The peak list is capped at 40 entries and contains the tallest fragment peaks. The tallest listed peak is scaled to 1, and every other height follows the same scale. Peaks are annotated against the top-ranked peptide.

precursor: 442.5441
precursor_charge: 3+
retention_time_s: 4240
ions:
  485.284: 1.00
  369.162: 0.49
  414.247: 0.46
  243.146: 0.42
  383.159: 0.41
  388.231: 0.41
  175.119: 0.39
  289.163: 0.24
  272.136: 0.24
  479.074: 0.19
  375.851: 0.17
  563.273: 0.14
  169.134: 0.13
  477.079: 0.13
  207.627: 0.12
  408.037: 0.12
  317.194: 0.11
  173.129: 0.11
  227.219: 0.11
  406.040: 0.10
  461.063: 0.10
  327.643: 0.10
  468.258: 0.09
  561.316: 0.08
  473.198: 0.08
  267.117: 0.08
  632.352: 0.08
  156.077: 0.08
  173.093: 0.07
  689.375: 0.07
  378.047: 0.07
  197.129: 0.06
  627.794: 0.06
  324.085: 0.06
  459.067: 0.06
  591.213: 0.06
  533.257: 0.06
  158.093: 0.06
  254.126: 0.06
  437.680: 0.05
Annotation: 175.119 y1, 317.194 y3, 414.247 y4, 207.627 y4(2+), 561.316 y5, 563.273 y11(2+), 375.851 y11(3+), 627.794 y12(2+), 158.093 y1-NH3, 173.093 a2
Candidate peptides:
1. AEAGVLGEFPAAR and a calcium ion in place of two protons (+37.947 Da), position not fixed by the fragments 90%
Precursor neutral mass: 1324.610 Da

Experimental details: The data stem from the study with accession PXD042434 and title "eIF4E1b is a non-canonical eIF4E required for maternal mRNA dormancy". Biological source: Danio rerio. The sample was digested using trypsin. MS/MS fragmentation: HCD.